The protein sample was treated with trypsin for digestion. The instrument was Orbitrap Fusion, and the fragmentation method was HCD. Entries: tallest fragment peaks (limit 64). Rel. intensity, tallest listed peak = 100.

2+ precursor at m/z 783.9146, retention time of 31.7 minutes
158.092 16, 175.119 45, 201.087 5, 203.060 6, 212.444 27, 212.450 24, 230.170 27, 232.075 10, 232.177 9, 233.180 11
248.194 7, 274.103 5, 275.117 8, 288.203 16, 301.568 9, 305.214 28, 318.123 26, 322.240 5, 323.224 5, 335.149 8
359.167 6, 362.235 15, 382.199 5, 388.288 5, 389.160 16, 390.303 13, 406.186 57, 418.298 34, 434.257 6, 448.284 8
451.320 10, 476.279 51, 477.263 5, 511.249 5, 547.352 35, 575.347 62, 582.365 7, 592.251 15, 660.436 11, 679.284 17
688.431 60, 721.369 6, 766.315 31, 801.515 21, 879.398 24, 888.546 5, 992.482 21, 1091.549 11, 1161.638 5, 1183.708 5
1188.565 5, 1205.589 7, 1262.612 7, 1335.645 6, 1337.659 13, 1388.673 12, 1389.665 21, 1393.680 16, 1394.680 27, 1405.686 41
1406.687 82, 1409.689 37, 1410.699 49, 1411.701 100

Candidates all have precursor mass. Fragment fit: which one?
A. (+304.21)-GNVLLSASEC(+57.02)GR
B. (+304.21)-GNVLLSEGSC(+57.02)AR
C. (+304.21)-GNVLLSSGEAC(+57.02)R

(+304.21)-GNVLLSSGEAC(+57.02)R, listed as C.

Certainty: very high
Fragment ions:
ion	m/z
y1-NH3	158.092
y1	175.119
int(EA)	201.087
int(AC(+57.02))	232.075
int(SGE)	274.103
tag ion	305.214
y2-NH3	318.123
y2	335.149
b1	362.235
y3-NH3	389.160
y3	406.186
a2	448.284
b2	476.279
a3	547.352
b3	575.347
y5	592.251
a4	660.436
y6	679.284
b4	688.431
y7	766.315
b5	801.515
y8	879.398
b6	888.546
y9	992.482
y10	1091.549
b9	1161.638
y11-NH3	1188.565
y11	1205.589